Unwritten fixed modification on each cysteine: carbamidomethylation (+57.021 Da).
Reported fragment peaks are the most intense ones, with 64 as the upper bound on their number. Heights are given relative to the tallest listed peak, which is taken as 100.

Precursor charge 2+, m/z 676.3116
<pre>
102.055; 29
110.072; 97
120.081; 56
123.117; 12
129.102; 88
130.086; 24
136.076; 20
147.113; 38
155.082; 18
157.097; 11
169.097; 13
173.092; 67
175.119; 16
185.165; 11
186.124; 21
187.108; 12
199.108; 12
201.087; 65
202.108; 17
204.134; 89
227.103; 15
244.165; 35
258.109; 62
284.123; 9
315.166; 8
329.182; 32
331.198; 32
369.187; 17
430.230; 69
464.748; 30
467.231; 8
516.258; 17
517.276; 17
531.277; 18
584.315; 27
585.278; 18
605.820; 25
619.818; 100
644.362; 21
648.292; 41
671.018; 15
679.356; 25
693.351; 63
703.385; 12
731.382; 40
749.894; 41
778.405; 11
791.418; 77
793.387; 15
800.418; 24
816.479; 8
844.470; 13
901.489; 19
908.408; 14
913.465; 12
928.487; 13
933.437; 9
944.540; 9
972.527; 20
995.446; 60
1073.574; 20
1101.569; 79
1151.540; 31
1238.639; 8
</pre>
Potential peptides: {"AEGVSDFEWSPK": "high"}
Elemental formula: C61H86N14O21
Mass error: -0.4 ppm
Share of listed intensity explained: 32%
Backbone bonds with an ion: 9 of 11
Protein's organism: Ectocarpus siliculosus
Order not fixed by the main ion series: A1-E2, F7-E8
Ion assignments:
102.055: immonium E
120.081: immonium F
129.102: y1-H2O
130.086: y1-NH3
147.113: y1
173.092: a2
201.087: b2
244.165: y2
258.109: b3
331.198: y3
517.276: y4
793.387: y6
908.408: y7
995.446: y8
1151.540: y10
Probable second peptide in the scan: RLEQGFLGAEHFLTPEGK [z=3] - y2 204.134, y4 430.230, y5 531.277, b5 584.315, y6 644.362, b6 731.382, b7 844.470, b8 901.489, y8 928.487, b9 972.527, b10 1101.569

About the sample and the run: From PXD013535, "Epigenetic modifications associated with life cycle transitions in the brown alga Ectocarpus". Sample source (organism): Ectocarpus siliculosus. Conditions of this sample: strain: Ec32; material: histones from isolated nuclei; extract: acid-extracted histones, SDS-PAGE gel band, protease digest. Digestion was done with trypsin. Recorded with HCD fragmentation (instrument: Q Exactive HF-X).